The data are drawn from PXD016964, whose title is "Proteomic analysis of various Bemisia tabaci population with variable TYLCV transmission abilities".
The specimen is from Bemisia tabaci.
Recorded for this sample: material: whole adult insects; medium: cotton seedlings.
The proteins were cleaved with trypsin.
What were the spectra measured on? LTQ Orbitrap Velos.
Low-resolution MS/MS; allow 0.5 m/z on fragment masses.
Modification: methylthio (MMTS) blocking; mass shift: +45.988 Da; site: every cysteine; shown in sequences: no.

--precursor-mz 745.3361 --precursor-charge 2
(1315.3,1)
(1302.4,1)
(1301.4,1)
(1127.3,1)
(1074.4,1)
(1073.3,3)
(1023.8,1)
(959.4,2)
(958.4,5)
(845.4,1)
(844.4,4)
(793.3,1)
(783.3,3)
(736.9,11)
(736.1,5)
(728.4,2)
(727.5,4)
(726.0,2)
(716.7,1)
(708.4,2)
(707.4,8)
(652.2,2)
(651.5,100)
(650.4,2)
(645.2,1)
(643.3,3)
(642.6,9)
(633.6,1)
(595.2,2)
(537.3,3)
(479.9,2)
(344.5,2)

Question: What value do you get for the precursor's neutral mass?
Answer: 1488.658 Da; that is (m/z − 1.00728) times 2.

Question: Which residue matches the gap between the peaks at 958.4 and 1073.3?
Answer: Delta = 114.9; match: aspartate (D) (residue mass 115.0).

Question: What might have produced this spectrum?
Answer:
1. GMPMDNHGNYVVR: confident, 99%

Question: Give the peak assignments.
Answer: {"537.3": "y9++", "642.6": "y11-H2O++ or y11-NH3++", "651.5": "y11++", "707.4": "y6+", "708.4": "y6+ isotope", "736.1": "precursor-H2O++", "783.3": "b7+", "844.4": "y7+", "845.4": "y7+ isotope", "958.4": "y8+", "959.4": "y8+ isotope", "1073.3": "y9+", "1074.4": "y9+ isotope"}

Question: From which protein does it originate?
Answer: Electron transfer flavoprotein-ubiquinone oxidoreductase (BEMITA_LOCUS167, A0AAI8UPP6), residues 149 to 161.

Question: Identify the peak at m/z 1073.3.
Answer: That peak, m/z 1073.3, is y9+: the last 9 residues (DNHGNYVVR), charge 1+.

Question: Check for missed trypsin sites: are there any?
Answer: No missed sites.